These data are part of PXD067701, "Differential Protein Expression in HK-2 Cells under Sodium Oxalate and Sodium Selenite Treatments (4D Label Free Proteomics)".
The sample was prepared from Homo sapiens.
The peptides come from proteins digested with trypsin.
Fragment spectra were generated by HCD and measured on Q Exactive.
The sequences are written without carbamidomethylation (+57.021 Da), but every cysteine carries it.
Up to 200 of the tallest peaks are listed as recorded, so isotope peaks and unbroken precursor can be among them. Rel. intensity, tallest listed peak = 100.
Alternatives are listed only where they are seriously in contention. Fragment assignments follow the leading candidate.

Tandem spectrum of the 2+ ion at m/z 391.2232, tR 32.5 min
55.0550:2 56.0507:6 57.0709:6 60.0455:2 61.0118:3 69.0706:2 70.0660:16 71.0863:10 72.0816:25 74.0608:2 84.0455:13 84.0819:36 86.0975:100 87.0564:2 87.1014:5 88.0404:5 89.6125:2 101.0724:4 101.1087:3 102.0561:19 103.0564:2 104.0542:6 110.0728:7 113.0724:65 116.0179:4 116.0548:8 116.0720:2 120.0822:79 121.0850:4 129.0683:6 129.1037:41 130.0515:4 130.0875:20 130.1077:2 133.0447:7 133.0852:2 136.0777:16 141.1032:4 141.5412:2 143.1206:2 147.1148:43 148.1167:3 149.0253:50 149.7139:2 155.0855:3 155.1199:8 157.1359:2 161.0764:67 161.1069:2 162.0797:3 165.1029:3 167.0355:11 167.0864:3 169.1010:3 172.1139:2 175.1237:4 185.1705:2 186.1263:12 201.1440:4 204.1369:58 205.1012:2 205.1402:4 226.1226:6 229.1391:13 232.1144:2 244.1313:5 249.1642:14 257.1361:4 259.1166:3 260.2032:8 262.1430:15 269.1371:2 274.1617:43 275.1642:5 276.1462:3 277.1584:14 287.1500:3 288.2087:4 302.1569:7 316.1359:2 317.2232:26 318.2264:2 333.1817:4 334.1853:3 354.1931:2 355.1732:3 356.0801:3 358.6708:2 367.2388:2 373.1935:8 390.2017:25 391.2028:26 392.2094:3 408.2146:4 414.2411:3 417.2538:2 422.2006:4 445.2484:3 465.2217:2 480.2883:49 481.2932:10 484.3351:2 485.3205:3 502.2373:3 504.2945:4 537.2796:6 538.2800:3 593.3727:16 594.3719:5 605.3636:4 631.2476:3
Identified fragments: 84.08 (imm K-NH3) | 86.10 (imm L/I) | 87.10 (imm L/I iso1) | 101.11 (imm K) | 104.05 (imm M) | 129.10 (y1-H2O) | 130.09 (y1-NH3) | 130.11 (y1-H2O iso1) | 136.08 (imm Y) | 147.11 (y1) | 148.12 (y1 iso1) | 161.08 (a2) | 162.08 (a2 iso1) | 186.13 (y2-H2O) | 204.14 (y2) | 205.14 (y2 iso1) | 249.16 (int IY-CO) | 274.16 (a3) | 275.16 (a3 iso1) | 277.16 (int IY) | 302.16 (b3) | 317.22 (y3) | 318.23 (y3 iso1) | 465.22 (b4) | 480.29 (y4) | 481.29 (y4 iso1) | 593.37 (y5) | 594.37 (y5 iso1)
Possible identities:
1. GMIYLGK | strong, 95%
Modified residues: none
Chemical formula: C36H60N8O9S
Calculated mass: 780.4204 Da
Precursor error: +14.6 ppm
Share of listed intensity explained: 50%
Bonds covered: 5 of 6
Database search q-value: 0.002
Protein's organism: Homo sapiens